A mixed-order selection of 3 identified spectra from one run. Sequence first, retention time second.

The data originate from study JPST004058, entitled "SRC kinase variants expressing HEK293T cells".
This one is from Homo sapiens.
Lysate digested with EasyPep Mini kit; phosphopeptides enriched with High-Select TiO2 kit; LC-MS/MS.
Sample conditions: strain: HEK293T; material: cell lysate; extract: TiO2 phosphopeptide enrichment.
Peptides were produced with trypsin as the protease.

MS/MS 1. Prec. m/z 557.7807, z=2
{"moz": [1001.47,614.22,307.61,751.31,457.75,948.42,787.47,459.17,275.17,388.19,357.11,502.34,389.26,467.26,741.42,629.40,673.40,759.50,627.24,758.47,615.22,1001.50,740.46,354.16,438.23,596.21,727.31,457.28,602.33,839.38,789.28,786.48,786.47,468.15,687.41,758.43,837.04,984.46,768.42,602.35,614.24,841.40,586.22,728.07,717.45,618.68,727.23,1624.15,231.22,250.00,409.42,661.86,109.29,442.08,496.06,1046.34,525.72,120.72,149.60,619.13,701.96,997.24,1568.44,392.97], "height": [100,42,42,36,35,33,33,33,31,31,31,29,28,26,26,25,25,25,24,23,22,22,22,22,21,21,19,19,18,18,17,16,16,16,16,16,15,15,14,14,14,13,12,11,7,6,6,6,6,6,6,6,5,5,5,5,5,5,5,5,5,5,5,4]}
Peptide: LY[+79.9663]EQLLQK, probability 0.99
Identified fragments: y2 (275.17), y5 (629.40), y6 (758.43), y7 (1001.47), b2 (357.11), b4 (614.22), b5 (727.31), y6-NH3 (741.42), y7-NH3 (984.46), b3-H2O (468.15), b4-H2O (596.21), a4 (586.22)
RT: 29.0 min

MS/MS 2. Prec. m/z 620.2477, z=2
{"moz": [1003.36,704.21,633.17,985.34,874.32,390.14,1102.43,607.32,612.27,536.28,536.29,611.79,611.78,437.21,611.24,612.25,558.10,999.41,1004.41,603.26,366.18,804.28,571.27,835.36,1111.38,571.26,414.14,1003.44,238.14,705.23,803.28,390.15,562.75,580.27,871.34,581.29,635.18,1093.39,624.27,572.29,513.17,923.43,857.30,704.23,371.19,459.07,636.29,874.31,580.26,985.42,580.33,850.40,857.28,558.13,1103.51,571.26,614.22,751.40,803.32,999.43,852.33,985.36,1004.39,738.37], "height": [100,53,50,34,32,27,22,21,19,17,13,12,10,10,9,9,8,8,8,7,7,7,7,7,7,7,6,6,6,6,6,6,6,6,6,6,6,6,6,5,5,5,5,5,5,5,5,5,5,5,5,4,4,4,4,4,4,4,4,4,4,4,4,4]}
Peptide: HVEAVAY[+79.9663]Y[+79.9663]K, probability 0.99
Identified fragments: y2 (390.14), y3 (633.17), y4 (704.21), y5 (803.28), y6 (874.32), y7 (1003.36), y8 (1102.43), b3 (366.18), b4 (437.21), b5 (536.28), b6 (607.32), b8 (1093.39), y6-NH3 (857.28), y7-H2O (985.34), prec-H3PO4(2+) (571.26), prec-H2O(2+) (611.24), int VAY[+79.9663] (414.14), int AY[+79.9663]Y[+79.9663] (558.10)
RT: 17.4 min

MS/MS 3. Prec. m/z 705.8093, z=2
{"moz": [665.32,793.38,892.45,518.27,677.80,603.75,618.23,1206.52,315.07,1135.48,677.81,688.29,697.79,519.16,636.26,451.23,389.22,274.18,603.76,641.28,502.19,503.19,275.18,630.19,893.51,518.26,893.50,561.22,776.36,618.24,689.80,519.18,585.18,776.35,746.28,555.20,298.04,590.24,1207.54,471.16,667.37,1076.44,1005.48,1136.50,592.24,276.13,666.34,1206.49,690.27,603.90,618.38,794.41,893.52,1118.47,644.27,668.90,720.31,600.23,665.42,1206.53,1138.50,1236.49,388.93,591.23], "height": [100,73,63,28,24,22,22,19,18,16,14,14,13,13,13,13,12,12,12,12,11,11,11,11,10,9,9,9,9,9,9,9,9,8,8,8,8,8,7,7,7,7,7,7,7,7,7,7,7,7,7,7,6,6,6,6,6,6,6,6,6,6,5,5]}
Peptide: GFAY[+79.9663]VQFEDVR, probability 0.99
Identified fragments: y2 (274.18), y3 (389.22), y4 (518.26), y5 (665.32), y6 (793.38), y7 (892.45), y8 (1135.48), y9 (1206.52), y9(2+) (603.76), b3 (276.13), b4 (519.16), b5 (618.24), b6 (746.28), b10 (1236.49), y6-NH3 (776.35), y8-NH3 (1118.47), b5-H2O (600.23), a5 (590.24), int AY[+79.9663] (315.07), int Y[+79.9663]VQ (471.16), int FAY[+79.9663]V (561.22)
RT: 39.0 min